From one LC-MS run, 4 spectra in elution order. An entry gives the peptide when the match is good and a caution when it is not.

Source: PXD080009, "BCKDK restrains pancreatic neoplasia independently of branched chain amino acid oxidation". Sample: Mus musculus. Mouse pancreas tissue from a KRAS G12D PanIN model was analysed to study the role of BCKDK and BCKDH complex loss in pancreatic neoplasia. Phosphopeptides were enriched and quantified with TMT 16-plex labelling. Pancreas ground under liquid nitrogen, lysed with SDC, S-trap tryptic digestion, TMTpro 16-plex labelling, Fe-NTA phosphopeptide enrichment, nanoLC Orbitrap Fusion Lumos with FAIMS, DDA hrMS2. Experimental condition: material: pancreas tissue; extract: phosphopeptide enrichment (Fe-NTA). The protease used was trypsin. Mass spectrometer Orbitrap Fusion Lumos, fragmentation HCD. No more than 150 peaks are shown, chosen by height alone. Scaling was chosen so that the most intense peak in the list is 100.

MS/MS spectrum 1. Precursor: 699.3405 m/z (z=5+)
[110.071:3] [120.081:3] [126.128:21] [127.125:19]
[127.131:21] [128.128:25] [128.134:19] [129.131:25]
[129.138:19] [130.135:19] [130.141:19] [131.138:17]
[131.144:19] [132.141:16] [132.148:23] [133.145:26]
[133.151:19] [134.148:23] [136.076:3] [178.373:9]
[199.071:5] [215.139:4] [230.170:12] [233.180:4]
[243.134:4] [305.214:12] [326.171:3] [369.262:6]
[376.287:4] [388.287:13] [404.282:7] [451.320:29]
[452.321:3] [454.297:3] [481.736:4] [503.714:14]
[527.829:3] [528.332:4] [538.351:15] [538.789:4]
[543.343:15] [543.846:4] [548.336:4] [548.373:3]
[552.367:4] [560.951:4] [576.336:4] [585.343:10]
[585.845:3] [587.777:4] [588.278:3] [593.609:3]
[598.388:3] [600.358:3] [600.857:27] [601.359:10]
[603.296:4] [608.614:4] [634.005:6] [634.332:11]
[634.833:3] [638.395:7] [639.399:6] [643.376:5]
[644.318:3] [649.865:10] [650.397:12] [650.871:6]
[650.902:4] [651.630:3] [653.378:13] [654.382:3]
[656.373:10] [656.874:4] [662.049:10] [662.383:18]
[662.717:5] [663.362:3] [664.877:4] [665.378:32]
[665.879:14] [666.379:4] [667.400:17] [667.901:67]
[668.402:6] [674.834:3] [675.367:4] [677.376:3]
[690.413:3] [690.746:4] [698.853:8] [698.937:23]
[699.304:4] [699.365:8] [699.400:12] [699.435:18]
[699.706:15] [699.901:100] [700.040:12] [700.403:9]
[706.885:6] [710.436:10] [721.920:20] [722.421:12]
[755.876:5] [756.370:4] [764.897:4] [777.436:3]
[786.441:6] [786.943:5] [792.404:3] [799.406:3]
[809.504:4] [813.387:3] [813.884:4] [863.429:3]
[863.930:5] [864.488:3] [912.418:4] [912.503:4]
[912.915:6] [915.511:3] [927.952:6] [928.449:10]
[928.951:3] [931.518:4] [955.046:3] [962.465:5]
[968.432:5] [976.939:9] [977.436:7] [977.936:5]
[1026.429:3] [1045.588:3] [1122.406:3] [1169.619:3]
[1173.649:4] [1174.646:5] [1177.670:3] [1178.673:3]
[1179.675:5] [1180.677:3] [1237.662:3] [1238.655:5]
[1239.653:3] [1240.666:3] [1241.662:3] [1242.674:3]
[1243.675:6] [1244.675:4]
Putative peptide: (tmtpro)-K(tmtpro)TS(ph)FDENDS(ph)EELEDK(tmtpro)DSK(tmtpro) [fair] / (tmtpro)-K(tmtpro)T(ph)SFDENDS(ph)EELEDK(tmtpro)DSK(tmtpro) [speculative]
Protein's organism: Mus musculus
Labelled peaks for the leading candidate:
451.32 y1
538.35 y2
653.38 y3
543.34 y4++
600.86 y5++
665.38 y6++
721.92 y7++
786.44 y8++
369.26 b1++
634.33 b5++
755.88 b7++
813.39 b8++
656.37 y6-H2O++
777.44 y8-H2O++
454.30 b3-H3PO4++
527.83 b4-H3PO4++
585.34 b5-H3PO4++
649.87 b6-H3PO4++
706.89 b7-H3PO4++
912.42 b10-H3PO4++
976.94 b11-H3PO4++
663.36 internal-DK(tmtpro)D
677.38 internal-EDK(tmtpro)
792.40 internal-EDK(tmtpro)D
120.08 imm(F)
305.21 whole tag
126.13 tag reporter
127.13 tag reporter
127.13 tag reporter
128.13 tag reporter
128.13 tag reporter
129.13 tag reporter
129.14 tag reporter
130.14 tag reporter
130.14 tag reporter
131.14 tag reporter
131.14 tag reporter
132.14 tag reporter
132.15 tag reporter
133.15 tag reporter
133.15 tag reporter
134.15 tag reporter
452.32 y1 iso1
528.33 b4-H3PO4++ iso1
543.85 y4++ iso1
585.85 b5-H3PO4++ iso1
601.36 y5++ iso1
634.83 b5++ iso1
654.38 y3 iso1
656.87 y6-H2O++ iso1
665.88 y6++ iso1
666.38 y6++ iso2
722.42 y7++ iso1
786.94 y8++ iso1
813.88 b8++ iso1
912.92 b10-H3PO4++ iso1
977.44 b11-H3PO4++ iso1
977.94 b11-H3PO4++ iso2

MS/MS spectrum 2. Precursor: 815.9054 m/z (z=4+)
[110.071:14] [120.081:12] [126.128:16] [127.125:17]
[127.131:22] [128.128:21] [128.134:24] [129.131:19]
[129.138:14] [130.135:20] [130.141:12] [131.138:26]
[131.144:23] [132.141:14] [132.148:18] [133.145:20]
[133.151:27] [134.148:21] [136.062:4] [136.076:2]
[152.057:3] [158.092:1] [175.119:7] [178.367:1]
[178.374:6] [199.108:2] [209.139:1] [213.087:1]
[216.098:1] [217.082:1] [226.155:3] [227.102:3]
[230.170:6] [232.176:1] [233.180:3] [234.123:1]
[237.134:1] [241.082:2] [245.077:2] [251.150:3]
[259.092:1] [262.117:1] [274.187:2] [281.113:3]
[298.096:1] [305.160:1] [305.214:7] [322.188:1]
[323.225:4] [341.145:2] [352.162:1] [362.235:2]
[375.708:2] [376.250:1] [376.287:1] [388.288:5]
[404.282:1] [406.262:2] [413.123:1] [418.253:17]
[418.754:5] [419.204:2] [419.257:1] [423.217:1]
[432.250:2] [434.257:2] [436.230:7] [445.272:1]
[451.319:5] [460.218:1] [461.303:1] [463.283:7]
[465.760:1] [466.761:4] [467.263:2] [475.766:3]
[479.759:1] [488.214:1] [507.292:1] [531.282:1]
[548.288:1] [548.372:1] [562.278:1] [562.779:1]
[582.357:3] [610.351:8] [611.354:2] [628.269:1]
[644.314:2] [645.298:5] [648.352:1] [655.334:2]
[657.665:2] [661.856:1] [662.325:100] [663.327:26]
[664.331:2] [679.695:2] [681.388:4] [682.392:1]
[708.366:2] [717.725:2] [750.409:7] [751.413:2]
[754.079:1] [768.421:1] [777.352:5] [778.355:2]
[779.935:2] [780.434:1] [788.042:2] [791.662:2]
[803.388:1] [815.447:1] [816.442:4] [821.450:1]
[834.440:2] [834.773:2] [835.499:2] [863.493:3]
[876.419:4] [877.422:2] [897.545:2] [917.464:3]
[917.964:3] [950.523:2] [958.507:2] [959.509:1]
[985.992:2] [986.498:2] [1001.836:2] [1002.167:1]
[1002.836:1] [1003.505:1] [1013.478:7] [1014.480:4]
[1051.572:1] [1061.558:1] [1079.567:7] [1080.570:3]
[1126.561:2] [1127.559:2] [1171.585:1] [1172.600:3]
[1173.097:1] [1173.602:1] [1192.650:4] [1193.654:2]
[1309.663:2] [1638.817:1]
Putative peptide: (tmtpro)-GTFAS(ph)LSELHC(cam)DK(tmtpro)LHVDPENFR [fair] / (tmtpro)-GTFASLS(ph)ELHC(cam)DK(tmtpro)LHVDPENFR [speculative]
Labelled peaks for the leading candidate:
175.12 y1
322.19 y2
436.23 y3
662.33 y5
777.35 y6
876.42 y7
1013.48 y8
1126.56 y9
779.94 y10++
917.46 y12++
985.99 y13++
657.67 y13+++
362.24 b1
463.28 b2
610.35 b3
681.39 b4
158.09 y1-NH3
305.16 y2-NH3
419.20 y3-NH3
644.31 y5-H2O
645.30 y5-NH3
445.27 b2-H2O
750.41 b5-H3PO4
863.49 b6-H3PO4
950.52 b7-H3PO4
1079.57 b8-H3PO4
1192.65 b9-H3PO4
582.36 a3
199.11 internal-PE-CO
209.14 internal-HV-CO
213.09 internal-DP
217.08 internal-SE
227.10 internal-PE
234.12 internal-NF-CO
237.13 internal-HV
251.15 internal-LH
262.12 internal-NF
298.10 internal-HC(cam)
341.15 internal-PEN
352.16 internal-HVD
413.12 internal-HC(cam)D
488.21 internal-PENF
708.37 internal-C(cam)DK(tmtpro)
821.45 internal-C(cam)DK(tmtpro)L
110.07 imm(H)
120.08 imm(F)
305.21 whole tag
126.13 tag reporter
127.13 tag reporter
127.13 tag reporter
128.13 tag reporter
128.13 tag reporter
129.13 tag reporter
129.14 tag reporter
130.14 tag reporter
130.14 tag reporter
131.14 tag reporter
131.14 tag reporter
132.14 tag reporter
132.15 tag reporter
133.15 tag reporter
133.15 tag reporter
134.15 tag reporter
611.35 b3 iso1
663.33 y5 iso1
664.33 y5 iso2
682.39 b4 iso1
751.41 b5-H3PO4 iso1
778.36 y6 iso1
780.43 y10++ iso1
877.42 y7 iso1
917.96 y12++ iso1
986.50 y13++ iso1
1014.48 y8 iso1
1080.57 b8-H3PO4 iso1
1127.56 y9 iso1
1193.65 b9-H3PO4 iso1

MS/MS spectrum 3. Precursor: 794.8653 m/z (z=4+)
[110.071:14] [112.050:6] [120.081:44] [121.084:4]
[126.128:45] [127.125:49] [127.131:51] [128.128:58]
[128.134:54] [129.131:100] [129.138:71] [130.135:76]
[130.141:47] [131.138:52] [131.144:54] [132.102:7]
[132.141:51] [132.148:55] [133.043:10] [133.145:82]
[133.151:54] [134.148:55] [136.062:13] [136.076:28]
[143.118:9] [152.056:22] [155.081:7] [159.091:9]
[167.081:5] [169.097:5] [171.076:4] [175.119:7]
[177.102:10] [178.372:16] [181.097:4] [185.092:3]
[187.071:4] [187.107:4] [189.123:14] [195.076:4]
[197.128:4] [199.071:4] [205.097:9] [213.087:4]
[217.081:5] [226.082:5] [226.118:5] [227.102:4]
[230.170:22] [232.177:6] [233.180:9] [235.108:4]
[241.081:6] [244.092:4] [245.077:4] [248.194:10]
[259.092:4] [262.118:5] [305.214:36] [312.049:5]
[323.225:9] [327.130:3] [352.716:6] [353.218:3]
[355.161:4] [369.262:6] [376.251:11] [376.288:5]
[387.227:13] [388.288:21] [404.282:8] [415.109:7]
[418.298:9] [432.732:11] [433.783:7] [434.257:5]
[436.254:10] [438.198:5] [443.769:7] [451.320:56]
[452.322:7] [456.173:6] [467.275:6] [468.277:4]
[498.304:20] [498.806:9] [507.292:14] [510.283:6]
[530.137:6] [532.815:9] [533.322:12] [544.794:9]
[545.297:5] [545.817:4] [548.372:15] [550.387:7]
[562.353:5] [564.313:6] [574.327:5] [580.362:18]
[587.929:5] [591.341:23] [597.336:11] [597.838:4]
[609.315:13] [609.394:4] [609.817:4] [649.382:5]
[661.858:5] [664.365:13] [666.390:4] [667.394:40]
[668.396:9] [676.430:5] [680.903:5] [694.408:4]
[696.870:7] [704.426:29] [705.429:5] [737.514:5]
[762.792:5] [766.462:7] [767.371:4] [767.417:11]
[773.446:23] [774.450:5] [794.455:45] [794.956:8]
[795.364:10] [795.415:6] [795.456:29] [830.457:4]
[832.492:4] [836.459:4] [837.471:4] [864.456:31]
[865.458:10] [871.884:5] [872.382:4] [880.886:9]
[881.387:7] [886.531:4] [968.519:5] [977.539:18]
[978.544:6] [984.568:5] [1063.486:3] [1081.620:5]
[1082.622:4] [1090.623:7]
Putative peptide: (tmtpro)-ATGGLC(cam)LLGAYADS(ph)DDDESDVSEK(tmtpro) [tentative] / (tmtpro)-ATGGLC(cam)LLGAY(ph)ADSDDDESDVSEK(tmtpro) [tentative]
Protein's organism: Mus musculus
Labelled peaks for the leading candidate:
451.32 y1
580.36 y2
667.39 y3
766.46 y4
968.52 y6
376.25 b1
591.34 b4
704.43 b5
864.46 b6
977.54 b7
1090.62 b8
562.35 y2-H2O
649.38 y3-H2O
432.73 y5-NH3++
676.43 a5
836.46 a6
133.04 imm(C(cam))
136.08 imm(Y)
305.21 whole tag
126.13 tag reporter
127.13 tag reporter
127.13 tag reporter
128.13 tag reporter
128.13 tag reporter
129.13 tag reporter
129.14 tag reporter
130.14 tag reporter
130.14 tag reporter
131.14 tag reporter
131.14 tag reporter
132.14 tag reporter
132.15 tag reporter
133.15 tag reporter
133.15 tag reporter
134.15 tag reporter
452.32 y1 iso1
668.40 y3 iso1
705.43 b5 iso1
865.46 b6 iso1
978.54 b7 iso1

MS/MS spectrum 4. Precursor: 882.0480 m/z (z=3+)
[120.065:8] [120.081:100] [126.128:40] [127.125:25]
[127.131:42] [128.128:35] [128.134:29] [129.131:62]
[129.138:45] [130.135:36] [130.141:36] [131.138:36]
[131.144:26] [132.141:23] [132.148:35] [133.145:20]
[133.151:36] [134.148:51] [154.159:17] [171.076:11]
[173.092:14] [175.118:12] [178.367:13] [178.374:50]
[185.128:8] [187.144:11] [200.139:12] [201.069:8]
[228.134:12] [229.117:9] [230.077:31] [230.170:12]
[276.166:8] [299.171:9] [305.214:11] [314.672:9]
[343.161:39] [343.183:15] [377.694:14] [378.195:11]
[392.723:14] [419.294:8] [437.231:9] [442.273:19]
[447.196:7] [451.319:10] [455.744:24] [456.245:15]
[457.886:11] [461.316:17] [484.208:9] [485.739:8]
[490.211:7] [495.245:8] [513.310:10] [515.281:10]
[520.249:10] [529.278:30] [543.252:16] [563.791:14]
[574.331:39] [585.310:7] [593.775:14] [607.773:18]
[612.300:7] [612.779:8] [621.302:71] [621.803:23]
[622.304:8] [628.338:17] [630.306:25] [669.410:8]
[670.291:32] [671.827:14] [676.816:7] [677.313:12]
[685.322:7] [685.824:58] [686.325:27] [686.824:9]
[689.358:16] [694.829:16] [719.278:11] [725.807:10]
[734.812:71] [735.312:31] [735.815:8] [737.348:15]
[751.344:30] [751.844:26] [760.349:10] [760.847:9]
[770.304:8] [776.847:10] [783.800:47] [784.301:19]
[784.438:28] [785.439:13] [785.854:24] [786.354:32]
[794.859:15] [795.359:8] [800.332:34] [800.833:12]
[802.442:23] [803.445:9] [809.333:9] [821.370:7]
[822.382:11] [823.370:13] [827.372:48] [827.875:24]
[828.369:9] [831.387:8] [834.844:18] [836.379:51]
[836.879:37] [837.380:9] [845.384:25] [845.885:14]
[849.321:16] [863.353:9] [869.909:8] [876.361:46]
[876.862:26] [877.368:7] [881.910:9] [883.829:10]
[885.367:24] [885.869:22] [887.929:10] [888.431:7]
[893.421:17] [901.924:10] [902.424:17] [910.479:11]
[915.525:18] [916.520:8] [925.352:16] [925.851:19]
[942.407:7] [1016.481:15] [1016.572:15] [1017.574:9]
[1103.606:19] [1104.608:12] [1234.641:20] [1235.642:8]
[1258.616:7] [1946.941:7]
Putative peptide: (tmtpro)-HADGS(ph)FS(ph)DEMSTILDNLATR [firm]
Modified residues: a TMTpro tag on the N-terminus, phosphorylation on S5 and phosphorylation on S7 | Formula: C98[13C]7H169N27[15N]2O44P2S | Monoisotopic mass: 2643.1250 Da | Backbone bonds with an ion: 13 of 19 | Protein's organism: Mus musculus
Labelled peaks:
175.12 y1
276.17 y2
574.33 y5
689.36 y6
802.44 y7
915.53 y8
1016.57 y9
1103.61 y10
1234.64 y11
442.27 b1
513.31 b2
628.34 b3
314.67 b3++
343.18 b4++
784.44 y7-H2O
392.72 y7-H2O++
377.69 b5-H3PO4++
299.17 internal-NLA
343.16 internal-LDN
456.25 internal-ILDN
120.08 imm(F)
305.21 whole tag
126.13 tag reporter
127.13 tag reporter
127.13 tag reporter
128.13 tag reporter
128.13 tag reporter
129.13 tag reporter
129.14 tag reporter
130.14 tag reporter
130.14 tag reporter
131.14 tag reporter
131.14 tag reporter
132.14 tag reporter
132.15 tag reporter
133.15 tag reporter
133.15 tag reporter
134.15 tag reporter
378.20 b5-H3PO4++ iso1
785.44 y7-H2O iso1
803.45 y7 iso1
1017.57 y9 iso1
1104.61 y10 iso1
1235.64 y11 iso1